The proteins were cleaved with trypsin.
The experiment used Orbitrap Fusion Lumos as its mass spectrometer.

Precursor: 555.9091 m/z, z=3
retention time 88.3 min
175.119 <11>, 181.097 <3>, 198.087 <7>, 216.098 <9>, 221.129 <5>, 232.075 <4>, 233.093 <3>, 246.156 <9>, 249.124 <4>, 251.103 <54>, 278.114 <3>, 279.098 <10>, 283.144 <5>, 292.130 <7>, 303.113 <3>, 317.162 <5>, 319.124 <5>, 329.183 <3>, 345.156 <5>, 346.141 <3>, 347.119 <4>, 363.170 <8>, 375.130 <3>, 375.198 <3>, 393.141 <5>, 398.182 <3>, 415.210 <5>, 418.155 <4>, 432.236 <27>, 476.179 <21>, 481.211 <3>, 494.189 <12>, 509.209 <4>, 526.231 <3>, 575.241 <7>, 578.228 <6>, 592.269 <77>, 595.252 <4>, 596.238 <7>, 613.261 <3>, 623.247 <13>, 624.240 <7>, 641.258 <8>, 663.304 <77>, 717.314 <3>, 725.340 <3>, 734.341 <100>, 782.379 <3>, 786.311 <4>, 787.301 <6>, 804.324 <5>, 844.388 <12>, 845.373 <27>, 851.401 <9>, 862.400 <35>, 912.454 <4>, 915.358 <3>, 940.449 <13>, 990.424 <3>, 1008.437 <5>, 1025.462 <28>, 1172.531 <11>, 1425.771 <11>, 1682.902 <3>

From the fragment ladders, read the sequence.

Taking the precursor at m/z 555.9091 with its charge of 3+, we get a neutral mass of 1664.705 Da.

y-ion ladder, read starting at the C-terminus, from H2O plus a proton (19.018):
y1 175.119: +156.101 = R
y2 246.156: +71.037 = A
y3 432.236: +186.080 = W
y4 592.269: +160.033 = C(+57.02)
y5 663.304: +71.035 = A
y6 734.341: +71.037 = A
y7 862.400: +128.059 = Q
y8 1025.462: +163.062 = Y
y9 1172.531: +147.069 = F
What is left from the last y ion to MH+: 493.18 = a gap, left open

b ions read from the N-terminal end; the starting point is a proton (1.007):
b2 279.098: +278.091 = perhaps D + Y, or F + M, or M + M(+15.99) (order unknown)
b3 393.141: +114.043 = N
b4 494.189: +101.048 = T
b5 641.258: +147.069 = F
b6 804.324: +163.066 = Y

From these steps alone: [278.091]NTFYQAAC[Carbamidomethyl]WAR.

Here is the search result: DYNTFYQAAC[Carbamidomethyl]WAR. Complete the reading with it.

278.091 Da is DY, whose residues add up to 278.090.
Its calculated mass is 1664.704 Da, and the precursor gives 1664.705.

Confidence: 99%
Peak annotations:
  175.12 y1
  246.16 y2
  432.24 y3
  592.27 y4
  663.30 y5
  734.34 y6
  862.40 y7
  1025.46 y8
  1172.53 y9
  279.10 b2
  393.14 b3
  494.19 b4
  641.26 b5
  804.32 b6
  415.21 y3-NH3
  575.24 y4-NH3
  717.31 y6-NH3
  845.37 y7-NH3
  1008.44 y8-NH3
  375.13 b3-H2O
  476.18 b4-H2O
  623.25 b5-H2O
  786.31 b6-H2O
  787.30 b6-NH3
  915.36 b7-NH3
  251.10 a2
  613.26 a5
  198.09 int NT-H2O
  216.10 int NT
  221.13 int TF-CO
  232.08 int AC[Carbamidomethyl]
  249.12 int TF
  278.11 int YN
  292.13 int YQ
  303.11 int AAC[Carbamidomethyl]
  319.12 int C[Carbamidomethyl]W-CO
  345.16 int NTF-H2O
  347.12 int C[Carbamidomethyl]W
  363.17 int NTF
  418.16 int AC[Carbamidomethyl]W
  526.23 int YNTF